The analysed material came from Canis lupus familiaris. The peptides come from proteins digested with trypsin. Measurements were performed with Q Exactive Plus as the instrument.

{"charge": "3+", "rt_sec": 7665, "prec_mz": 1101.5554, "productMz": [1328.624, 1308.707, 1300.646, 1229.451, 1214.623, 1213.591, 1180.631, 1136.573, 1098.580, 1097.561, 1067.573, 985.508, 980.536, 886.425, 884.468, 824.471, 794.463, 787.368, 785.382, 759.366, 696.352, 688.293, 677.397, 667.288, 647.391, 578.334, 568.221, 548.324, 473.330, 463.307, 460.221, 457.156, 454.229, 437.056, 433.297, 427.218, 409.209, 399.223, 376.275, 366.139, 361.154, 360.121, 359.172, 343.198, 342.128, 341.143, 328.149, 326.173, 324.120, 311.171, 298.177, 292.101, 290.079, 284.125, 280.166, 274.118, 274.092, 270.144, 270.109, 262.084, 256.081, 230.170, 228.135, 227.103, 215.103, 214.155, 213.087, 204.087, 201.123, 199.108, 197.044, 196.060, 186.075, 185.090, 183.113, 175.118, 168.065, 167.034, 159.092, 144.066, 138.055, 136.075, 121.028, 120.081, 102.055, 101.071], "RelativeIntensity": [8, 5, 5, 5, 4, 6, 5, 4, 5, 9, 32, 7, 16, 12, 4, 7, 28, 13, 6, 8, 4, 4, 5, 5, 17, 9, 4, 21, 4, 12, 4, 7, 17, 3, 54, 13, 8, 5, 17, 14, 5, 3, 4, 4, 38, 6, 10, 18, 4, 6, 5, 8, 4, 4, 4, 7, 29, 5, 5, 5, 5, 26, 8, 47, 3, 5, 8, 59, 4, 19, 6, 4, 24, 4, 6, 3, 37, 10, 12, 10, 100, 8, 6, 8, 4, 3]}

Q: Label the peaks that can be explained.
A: 101.071 [immonium Q], 102.055 [immonium E], 120.081 [immonium F], 159.092 [immonium W], 199.108 [b2], 230.170 [cleaved tag], 324.120 [internal DPE-H2O], 326.173 [internal PEV], 328.149 [b3], 342.128 [internal DPE], 359.172 [internal C(cam)VV], 361.154 [internal VTC(cam)], 376.275 [y1], 399.223 [a4], 409.209 [b4-H2O], 427.218 [b4], 433.297 [y2], 454.229 [internal PEVQ], 457.156 [internal DPED], 460.221 [internal VTC(cam)V], 548.324 [y3], 568.221 [internal PEDPE], 647.391 [y4], 667.288 [internal PEDPEV], 688.293 [b6], 759.366 [a7], 787.368 [b7], 794.463 [y5], 886.425 [b8], 980.536 [y6], 985.508 [b9], 1067.573 [y7], 1213.591 [b11], 1300.646 [a12], 1308.707 [y9], 1328.624 [b12]

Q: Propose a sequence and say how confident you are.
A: TPEVTC(cam)VVVDLDPEDPEVQISWFVDGK(tmt) (0.90)